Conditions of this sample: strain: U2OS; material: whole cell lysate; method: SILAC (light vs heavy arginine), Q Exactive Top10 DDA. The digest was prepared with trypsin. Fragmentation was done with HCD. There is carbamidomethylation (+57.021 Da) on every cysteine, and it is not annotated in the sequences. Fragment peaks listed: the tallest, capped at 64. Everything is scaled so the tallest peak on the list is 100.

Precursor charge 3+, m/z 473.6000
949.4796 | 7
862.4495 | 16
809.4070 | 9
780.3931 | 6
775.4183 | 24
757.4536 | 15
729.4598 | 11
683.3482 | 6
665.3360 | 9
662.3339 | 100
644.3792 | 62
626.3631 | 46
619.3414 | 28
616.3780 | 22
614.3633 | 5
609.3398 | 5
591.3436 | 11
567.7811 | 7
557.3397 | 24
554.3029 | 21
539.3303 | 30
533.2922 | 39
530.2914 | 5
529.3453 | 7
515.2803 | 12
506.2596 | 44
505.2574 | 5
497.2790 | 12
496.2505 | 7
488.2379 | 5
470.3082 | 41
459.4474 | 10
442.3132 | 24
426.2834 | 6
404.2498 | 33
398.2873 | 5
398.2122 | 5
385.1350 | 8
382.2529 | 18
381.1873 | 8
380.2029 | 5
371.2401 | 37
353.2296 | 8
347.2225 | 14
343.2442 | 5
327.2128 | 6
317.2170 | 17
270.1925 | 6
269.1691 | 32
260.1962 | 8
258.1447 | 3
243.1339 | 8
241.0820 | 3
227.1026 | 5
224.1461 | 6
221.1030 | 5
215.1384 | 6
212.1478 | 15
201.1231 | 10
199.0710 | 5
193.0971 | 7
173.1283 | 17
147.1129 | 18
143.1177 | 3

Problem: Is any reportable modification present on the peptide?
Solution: Yes. Modification entry: deamidation on Q8.

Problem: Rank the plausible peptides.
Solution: RLTVSSLQ[Deamidated]ESGLK [0.99]

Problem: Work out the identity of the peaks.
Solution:
662.3339	y6
626.3631	b6-H2O
470.3082	b4
533.2922	y5
371.2401	b3
404.2498	y4
539.3303	b5-H2O
775.4183	y7
557.3397	b5
442.3132	a4
147.1129	y1
173.1283	int. TV-CO
317.2170	y3
862.4495	y8
757.4536	b7
515.2803	y5-H2O
729.4598	a7
201.1231	int. TV
353.2296	b3-H2O
260.1962	y2
243.1339	int. LQ[Deamidated]
529.3453	a5
949.4796	y9
215.1384	int. LT
270.1925	b2
343.2442	a3
258.1447	y5-H2O^2

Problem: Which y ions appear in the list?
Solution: y1, y2, y3, y4, y5, y6, y7, y8 and y9.

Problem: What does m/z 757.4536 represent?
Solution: m/z 757.4536: b7, the first 7 residues (RLTVSSL), charge 1+.